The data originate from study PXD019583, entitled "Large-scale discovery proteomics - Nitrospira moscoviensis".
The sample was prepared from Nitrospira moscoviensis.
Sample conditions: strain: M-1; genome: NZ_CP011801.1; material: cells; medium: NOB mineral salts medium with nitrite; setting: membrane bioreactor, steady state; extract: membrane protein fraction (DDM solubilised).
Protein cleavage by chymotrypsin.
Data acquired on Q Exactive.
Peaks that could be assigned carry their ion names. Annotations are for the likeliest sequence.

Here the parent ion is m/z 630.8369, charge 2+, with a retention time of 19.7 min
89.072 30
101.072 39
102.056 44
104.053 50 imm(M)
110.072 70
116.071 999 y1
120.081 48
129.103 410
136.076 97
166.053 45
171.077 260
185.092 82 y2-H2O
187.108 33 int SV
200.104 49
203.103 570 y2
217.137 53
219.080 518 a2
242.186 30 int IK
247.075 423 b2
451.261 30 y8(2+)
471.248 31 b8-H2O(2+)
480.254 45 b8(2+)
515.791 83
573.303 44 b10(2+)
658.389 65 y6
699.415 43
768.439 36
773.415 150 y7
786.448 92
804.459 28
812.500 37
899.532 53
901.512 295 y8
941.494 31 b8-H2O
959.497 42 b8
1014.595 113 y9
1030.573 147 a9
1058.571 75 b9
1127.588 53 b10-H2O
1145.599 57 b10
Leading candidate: DMIKDRISVSP
Probability: 0.99
Other candidates: none
Modified residues: none
Formula: C53H93N15O18S
Calculated mass: 1259.6544 Da
Precursor mass error: +3.9 ppm
Bonds covered: 7 of 10
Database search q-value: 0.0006
Protein match: Uncharacterized protein (NITMOv2_0954, A0A0K2G8V4)
Measured neutral mass: 1259.659 Da